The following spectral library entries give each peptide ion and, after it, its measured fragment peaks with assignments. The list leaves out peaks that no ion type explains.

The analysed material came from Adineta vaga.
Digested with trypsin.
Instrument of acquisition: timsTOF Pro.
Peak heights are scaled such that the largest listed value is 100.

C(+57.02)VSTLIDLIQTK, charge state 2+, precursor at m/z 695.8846
232.111 / 25% [a2]
260.107 / 12% [b2]
329.130 / 11% [b3-H2O]
347.138 / 12% [b3]
358.209 / 7% [y3-H2O]
376.220 / 22% [y3]
430.177 / 17% [b4-H2O]
489.304 / 14% [y4]
543.260 / 11% [b5-H2O]
602.386 / 22% [y5]
717.415 / 55% [y6]
830.500 / 83% [y7]
943.585 / 25% [y8]
1026.629 / 8% [y9-H2O]
1044.630 / 32% [y9]
1113.647 / 11% [y10-H2O]
1131.663 / 100% [y10]
Probability: 99%

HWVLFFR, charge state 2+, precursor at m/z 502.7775
296.152 / 15% [a2]
324.147 / 12% [b2]
423.216 / 5% [b3]
434.247 / 3% [y6 2+]
452.230 / 11% [y3-NH3]
469.256 / 6% [y3]
536.294 / 2% [b4]
565.312 / 16% [y4-NH3]
582.341 / 27% [y4]
681.410 / 96% [y5]
850.462 / 3% [y6-NH3]
867.488 / 100% [y6]
1004.551 / 30% [p]
Probability: 95%

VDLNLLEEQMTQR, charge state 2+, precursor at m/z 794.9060
328.187 / 12% [b3]
341.219 / 9% [internal-LNL]
343.163 / 6% [internal-DLN]
404.230 / 7% [y3]
414.234 / 7% [a4]
425.201 / 8% [b4-NH3]
442.231 / 20% [b4]
456.247 / 13% [internal-DLNL]
527.321 / 15% [a5]
535.271 / 10% [y4]
538.287 / 8% [b5-NH3]
555.313 / 25% [b5]
651.369 / 9% [b6-NH3]
663.326 / 21% [y5]
668.395 / 7% [b6]
774.348 / 6% [y6-H2O]
792.368 / 42% [y6]
903.397 / 9% [y7-H2O]
921.410 / 73% [y7]
1034.491 / 100% [y8]
1147.577 / 26% [y9]
1261.619 / 14% [y10]
Probability: 99%